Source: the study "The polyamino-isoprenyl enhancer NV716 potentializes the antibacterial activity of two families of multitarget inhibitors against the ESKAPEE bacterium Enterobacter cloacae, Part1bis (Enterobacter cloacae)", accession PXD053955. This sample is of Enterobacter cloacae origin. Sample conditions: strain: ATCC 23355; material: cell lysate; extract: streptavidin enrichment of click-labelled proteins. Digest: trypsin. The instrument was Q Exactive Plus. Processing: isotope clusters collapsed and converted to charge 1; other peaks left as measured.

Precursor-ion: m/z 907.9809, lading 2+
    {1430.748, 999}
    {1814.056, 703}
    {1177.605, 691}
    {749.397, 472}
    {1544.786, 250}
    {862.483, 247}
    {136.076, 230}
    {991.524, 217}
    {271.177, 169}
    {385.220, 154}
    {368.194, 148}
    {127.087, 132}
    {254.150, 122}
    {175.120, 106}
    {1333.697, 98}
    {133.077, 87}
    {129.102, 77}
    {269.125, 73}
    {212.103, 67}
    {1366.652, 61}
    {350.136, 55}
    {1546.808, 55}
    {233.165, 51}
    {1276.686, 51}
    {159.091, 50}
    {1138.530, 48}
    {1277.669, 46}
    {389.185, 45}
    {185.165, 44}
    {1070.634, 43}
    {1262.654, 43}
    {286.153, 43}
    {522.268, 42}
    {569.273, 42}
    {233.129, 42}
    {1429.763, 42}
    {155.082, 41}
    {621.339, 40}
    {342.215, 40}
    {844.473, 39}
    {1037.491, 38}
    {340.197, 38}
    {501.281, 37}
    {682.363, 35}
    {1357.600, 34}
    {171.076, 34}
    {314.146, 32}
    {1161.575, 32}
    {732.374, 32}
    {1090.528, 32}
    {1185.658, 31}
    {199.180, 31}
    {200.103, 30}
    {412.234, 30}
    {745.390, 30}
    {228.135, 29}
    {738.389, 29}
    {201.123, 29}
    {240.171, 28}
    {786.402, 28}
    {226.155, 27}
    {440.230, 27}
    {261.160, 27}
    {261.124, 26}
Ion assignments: [(175.120, "y1 +R"), (749.397, "y7"), (862.483, "y8 +L"), (991.524, "y9 +E"), (1177.605, "y10 +W"), (1333.697, "y12 +GV"), (1430.748, "y13 +P"), (1544.786, "y14 +N"), (271.177, "b2 +VK(carb)"), (385.220, "b3 +N"), (732.374, "y7-NH3"), (844.473, "y8-H2O"), (254.150, "b2-NH3"), (368.194, "b3-NH3"), (522.268, "b5-NH3"), (621.339, "b6-NH3"), (127.087, "int(PG-CO)"), (155.082, "int(PG)"), (212.103, "int(NP)"), (269.125, "int(NPG)"), (286.153, "int(K(carb)N)"), (440.230, "int(K(carb)NPG)"), (569.273, "int(PGVWE)"), (682.363, "int(PGVWEL)"), (159.091, "Imm-W")]
Plausible peptides:
- VK(carb)NPGVWELPFGTTAR (0.80)
- (carb)-VKNPGVWELPFGTTAR (0.05)
The fragments leave the site open.
Precursor neutral mass: 1813.947 Da